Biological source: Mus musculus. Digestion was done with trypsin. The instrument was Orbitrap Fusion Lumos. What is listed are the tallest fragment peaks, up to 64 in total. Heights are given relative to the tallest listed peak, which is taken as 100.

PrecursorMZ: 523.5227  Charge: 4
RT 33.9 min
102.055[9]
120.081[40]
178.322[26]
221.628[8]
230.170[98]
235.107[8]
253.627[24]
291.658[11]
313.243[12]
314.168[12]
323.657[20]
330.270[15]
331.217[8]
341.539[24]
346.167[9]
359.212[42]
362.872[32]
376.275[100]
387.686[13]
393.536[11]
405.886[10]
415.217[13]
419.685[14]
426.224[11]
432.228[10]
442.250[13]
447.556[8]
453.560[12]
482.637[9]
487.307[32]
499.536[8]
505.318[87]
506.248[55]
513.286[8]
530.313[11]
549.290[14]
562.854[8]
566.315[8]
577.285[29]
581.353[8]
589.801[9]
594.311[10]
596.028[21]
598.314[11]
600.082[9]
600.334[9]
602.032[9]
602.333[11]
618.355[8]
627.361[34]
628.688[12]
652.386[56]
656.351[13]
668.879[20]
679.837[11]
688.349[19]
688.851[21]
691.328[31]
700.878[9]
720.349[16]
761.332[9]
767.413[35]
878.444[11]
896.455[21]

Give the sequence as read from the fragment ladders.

Precursor neutral mass is 2090.062 Da (m/z 523.5227, charge state 4+).

The y series goes from the C-terminus, and its starting value is water plus a proton (19.018):
y1 376.275: +357.257 = K(+229.16)
y2 505.318: +129.043 = E
y3 652.386: +147.068 = F
y4 767.413: +115.027 = D
y5 896.455: +129.042 = E
End of the y ladder to MH+: 1194.61 = residues not identified by this step

Start at 1.007 (a proton) and follow the b series from the N-terminus:
b1 359.212: +358.205 = E with the terminal +229.16
b2 506.248: +147.036 = M(+15.99)
b3 577.285: +71.037 = A
b4 691.328: +114.043 = N

Across the two ladders, b 691.328 to the complement of y 896.455: 504.29 = a gap that may be K(+229.16) + M(+15.99) (this step gives no order)

These steps get as far as (+229.16)-EM(+15.99)AN(504.29 Da)EDFEK(+229.16), leaving the gaps open.

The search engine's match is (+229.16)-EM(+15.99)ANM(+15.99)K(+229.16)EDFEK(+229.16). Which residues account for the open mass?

The gap of 504.29 is M(+15.99)K(+229.16), calculated 504.293.
The peptide's calculated mass is 2090.063 Da.

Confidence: almost certain, 99%
Fragment assignments: 102.055 Imm-E; 120.081 Imm-F; 230.170 cleaved tag; 331.217 a1; 359.212 b1; 376.275 y1; 442.250 b2-CH4SO; 487.307 y2-H2O; 505.318 y2; 506.248 b2; 513.286 b3-CH4SO; 549.290 a3; 577.285 b3; 589.801 b6-NH3 2+; 598.314 b6 2+; 602.333 internal K(+229.16)ED; 618.355 y6-H2O 2+; 627.361 y6 2+; 652.386 y3; 668.879 y7-CH4SO 2+; 691.328 b4; 700.878 y7 2+; 720.349 b8 2+; 767.413 y4; 878.444 y5-H2O; 896.455 y5